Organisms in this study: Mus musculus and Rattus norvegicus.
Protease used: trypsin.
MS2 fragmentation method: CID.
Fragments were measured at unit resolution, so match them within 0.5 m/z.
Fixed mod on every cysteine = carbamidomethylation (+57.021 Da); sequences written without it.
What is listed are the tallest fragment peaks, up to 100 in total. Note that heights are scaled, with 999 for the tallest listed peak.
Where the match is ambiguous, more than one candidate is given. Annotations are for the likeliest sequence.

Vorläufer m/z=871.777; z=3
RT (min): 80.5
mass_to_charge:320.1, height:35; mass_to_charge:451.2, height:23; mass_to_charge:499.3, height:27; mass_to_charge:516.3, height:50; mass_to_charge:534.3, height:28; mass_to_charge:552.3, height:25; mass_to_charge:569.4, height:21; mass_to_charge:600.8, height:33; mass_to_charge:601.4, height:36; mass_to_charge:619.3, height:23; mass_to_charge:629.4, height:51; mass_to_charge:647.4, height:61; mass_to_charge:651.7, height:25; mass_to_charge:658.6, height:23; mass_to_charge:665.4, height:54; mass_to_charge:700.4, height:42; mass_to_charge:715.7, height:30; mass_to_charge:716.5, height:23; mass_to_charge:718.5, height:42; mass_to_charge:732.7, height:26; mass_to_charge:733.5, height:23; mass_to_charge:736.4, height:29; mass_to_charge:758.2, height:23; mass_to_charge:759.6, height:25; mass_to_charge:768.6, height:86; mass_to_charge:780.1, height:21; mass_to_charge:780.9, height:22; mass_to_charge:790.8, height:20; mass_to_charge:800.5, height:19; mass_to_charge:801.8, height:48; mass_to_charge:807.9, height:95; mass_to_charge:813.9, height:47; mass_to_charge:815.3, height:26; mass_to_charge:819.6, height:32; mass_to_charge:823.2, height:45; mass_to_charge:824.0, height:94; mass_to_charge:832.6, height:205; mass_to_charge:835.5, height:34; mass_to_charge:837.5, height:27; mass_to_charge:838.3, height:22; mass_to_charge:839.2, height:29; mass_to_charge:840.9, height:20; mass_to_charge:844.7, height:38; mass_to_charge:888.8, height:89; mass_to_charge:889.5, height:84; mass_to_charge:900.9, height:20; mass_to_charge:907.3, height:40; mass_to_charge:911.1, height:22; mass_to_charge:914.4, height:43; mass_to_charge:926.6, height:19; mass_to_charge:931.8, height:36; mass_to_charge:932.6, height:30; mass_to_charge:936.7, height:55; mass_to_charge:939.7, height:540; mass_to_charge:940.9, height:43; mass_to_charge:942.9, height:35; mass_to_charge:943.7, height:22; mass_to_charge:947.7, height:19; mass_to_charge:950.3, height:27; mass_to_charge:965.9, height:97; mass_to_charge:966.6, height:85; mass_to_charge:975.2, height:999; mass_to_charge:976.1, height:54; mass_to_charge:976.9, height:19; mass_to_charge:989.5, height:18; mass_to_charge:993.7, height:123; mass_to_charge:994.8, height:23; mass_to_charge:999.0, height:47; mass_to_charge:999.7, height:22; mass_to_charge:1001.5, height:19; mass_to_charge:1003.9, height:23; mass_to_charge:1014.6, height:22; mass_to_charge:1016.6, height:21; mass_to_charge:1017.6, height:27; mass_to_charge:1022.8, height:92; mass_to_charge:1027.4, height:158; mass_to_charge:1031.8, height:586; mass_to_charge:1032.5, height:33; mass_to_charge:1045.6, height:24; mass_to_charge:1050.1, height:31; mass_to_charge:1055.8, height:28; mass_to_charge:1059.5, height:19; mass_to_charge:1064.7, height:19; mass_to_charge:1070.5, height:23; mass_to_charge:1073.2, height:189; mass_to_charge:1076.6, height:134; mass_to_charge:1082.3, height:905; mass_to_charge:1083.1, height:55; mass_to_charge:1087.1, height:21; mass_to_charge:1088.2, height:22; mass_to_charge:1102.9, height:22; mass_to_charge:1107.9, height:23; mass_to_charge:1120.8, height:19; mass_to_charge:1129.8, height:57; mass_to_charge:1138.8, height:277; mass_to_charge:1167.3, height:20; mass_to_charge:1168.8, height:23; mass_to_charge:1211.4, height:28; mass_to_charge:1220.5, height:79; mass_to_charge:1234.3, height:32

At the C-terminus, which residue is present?
The residue is lysine (K).

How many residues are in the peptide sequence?
Number of residues: 22.

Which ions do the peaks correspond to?
b4+ at 451.2 | y4+ at 569.4 | b6+ at 665.4 | y5+ at 716.5 | b7+ at 736.4 | y12++ at 768.6 | y20-H2O+++ at 807.9 | y13++ at 832.6 | b8+ at 837.5 | y14++ at 888.8 | y15++ at 939.7 | y16-H2O++ at 965.9 | y7+ at 966.6 | y16++ at 975.2 | y17-H2O++ or b18++ at 1022.8 | y17++ at 1031.8 | y18-H2O++ at 1073.2 | y18++ at 1082.3 | y19++ at 1138.8

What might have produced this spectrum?
SSYLTLATLQAYTSM(ox)HLFFQFK
Reliability: 99%
Next best: none close